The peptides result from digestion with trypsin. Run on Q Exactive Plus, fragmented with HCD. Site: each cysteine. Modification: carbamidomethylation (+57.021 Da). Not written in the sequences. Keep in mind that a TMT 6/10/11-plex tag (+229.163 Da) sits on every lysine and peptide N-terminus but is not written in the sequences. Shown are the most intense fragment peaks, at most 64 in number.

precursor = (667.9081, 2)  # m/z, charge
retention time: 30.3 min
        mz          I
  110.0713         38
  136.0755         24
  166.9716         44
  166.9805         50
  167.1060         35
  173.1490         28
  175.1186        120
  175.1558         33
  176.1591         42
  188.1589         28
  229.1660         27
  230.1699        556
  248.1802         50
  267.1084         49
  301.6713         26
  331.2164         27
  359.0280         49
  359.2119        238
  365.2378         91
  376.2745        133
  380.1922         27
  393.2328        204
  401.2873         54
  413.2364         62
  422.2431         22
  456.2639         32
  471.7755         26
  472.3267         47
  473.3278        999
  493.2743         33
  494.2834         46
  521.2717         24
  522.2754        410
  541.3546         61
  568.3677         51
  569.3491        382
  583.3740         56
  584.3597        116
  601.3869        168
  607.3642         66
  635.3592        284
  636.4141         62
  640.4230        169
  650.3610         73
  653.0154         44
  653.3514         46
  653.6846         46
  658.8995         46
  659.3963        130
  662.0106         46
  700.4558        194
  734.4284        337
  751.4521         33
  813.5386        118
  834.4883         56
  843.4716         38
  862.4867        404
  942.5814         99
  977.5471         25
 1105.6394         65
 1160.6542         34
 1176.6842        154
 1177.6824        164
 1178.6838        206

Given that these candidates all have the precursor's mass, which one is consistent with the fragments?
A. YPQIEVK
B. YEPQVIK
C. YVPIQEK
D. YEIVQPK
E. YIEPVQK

Choice D, YEIVQPK. The number of matched b and y ions is 3 for A, 5 for B, 3 for C, 11 for D and 5 for E.

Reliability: 99%
Peak annotations: 376.27 -> y1, 473.33 -> y2, 601.39 -> y3, 700.46 -> y4, 813.54 -> y5, 942.58 -> y6, 393.23 -> b1, 522.28 -> b2, 635.36 -> b3, 734.43 -> b4, 862.49 -> b5, 583.37 -> y3-H2O, 584.36 -> y3-NH3, 365.24 -> a1, 494.28 -> a2, 607.36 -> a3, 834.49 -> a5, 658.90 -> parent-H2O 2+, 659.40 -> parent-NH3 2+, 136.08 -> imm(Y), 230.17 -> whole tag